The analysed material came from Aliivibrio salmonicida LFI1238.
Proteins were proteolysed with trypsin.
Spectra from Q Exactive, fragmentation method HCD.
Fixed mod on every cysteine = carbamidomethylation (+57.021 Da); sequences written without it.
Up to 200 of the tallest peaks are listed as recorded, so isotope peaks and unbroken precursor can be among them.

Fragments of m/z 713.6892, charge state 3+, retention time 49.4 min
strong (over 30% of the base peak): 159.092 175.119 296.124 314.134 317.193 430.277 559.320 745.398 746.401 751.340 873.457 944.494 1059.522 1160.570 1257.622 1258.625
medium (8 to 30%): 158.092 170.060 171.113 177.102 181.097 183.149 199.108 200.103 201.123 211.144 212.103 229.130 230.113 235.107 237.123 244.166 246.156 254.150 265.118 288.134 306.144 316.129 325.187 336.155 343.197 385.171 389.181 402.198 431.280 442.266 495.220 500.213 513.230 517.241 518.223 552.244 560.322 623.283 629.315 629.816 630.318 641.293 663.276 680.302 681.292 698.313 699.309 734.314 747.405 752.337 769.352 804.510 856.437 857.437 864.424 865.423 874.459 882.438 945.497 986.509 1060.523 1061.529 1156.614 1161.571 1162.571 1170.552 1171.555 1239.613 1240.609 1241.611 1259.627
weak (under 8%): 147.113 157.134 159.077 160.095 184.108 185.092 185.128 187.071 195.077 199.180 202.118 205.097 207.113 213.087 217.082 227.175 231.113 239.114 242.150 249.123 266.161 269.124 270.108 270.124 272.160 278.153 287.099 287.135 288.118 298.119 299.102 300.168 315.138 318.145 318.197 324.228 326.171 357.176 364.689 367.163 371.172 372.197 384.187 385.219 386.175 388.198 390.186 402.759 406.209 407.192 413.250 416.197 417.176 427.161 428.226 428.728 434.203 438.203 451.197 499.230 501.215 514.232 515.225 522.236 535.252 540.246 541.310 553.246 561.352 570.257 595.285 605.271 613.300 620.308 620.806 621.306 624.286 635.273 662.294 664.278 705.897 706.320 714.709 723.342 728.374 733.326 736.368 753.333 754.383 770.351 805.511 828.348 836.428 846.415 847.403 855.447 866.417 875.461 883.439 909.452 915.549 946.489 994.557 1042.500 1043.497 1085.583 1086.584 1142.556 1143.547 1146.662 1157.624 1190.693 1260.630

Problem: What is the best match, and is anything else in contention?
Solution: QTGFTYALPTDAQWEIAAR
Certainty: 0.99
Other candidates: none close

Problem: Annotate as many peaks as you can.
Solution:
mz,ion
157.134,internal-AL-28
158.092,y1-17
159.077,internal-TG
159.092,imm. W
160.095,imm. W isotope
171.113,internal-PT-28
175.119,y1
177.102,internal-GF-28
181.097,internal-PT-18
183.149,internal-LP-28
185.128,internal-AL
187.071,internal-DA
199.108,internal-PT
200.103,internal-AQ
202.118,a2
205.097,internal-GF
207.113,internal-YA-28
211.144,internal-LP
212.103,b2-18
213.087,b2-17
217.082,internal-TD
229.130,y2-17
230.113,b2
231.113,internal-FT-18
235.107,internal-YA
237.123,internal-TY-28
246.156,y2
249.123,internal-FT
265.118,internal-TY
269.124,b3-18
270.108,b3-17
287.135,b3
288.118,internal-TDA
288.134,internal-WE-28
296.124,internal-PTD-18
298.119,internal-WE-18
300.168,y3-17
306.144,internal-TGF
314.134,internal-PTD
315.138,internal-PTD isotope
316.129,internal-WE
317.193,y3
318.145,internal-TYA-18
318.197,y3 isotope
336.155,internal-TYA
364.689,y6-17(2+)
385.171,internal-PTDA
386.175,internal-PTDA isotope
406.209,a4
407.192,internal-TGFT
413.250,y4-17
416.197,b4-18
417.176,b4-17
428.226,y7-18(2+)
428.728,y7-18(2+) isotope
430.277,y4
431.280,y4 isotope
434.203,b4
513.230,internal-PTDAQ
514.232,internal-PTDAQ isotope
515.225,internal-AQWE
517.241,b5-18
518.223,b5-17
535.252,b5
541.310,y5-18
559.320,y5
560.322,y5 isotope
620.308,y11-18(2+)
620.806,y11-18(2+) isotope
621.306,y11-18(2+) 2nd isotope
629.315,y11(2+)
629.816,y11(2+) isotope
630.318,y11(2+) 2nd isotope
680.302,b6-18
681.292,b6-17
698.313,b6
699.309,internal-PTDAQW
728.374,y6-17
745.398,y6
746.401,y6 isotope
747.405,y6 2nd isotope
751.340,b7-18
769.352,b7
770.351,b7 isotope
855.447,y7-18
856.437,y7-17
857.437,y7-17 isotope
864.424,b8-18
865.423,b8-18 isotope
873.457,y7
874.459,y7 isotope
875.461,y7 2nd isotope
882.438,b8
883.439,b8 isotope
944.494,y8
945.497,y8 isotope
1042.500,y9-17
1043.497,y9-17 isotope
1059.522,y9
1060.523,y9 isotope
1061.529,y9 2nd isotope
1142.556,y10-18
1143.547,y10-17
1160.570,y10
1161.571,y10 isotope
1162.571,y10 2nd isotope
1239.613,y11-18
1240.609,y11-18 isotope
1241.611,y11-18 2nd isotope
1257.622,y11
1258.625,y11 isotope
1259.627,y11 2nd isotope
1260.630,y11 3rd isotope

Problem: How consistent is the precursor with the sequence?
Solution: The computed m/z is 713.6884; the error is therefore +1.2 ppm.

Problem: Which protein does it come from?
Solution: Exported protein (VSAL_II0821, B6ES89), residues 506 to 524.

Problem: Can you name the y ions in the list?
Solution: y1, y2, y3, y4, y5, y6, y7, y8, y9, y10 and y11.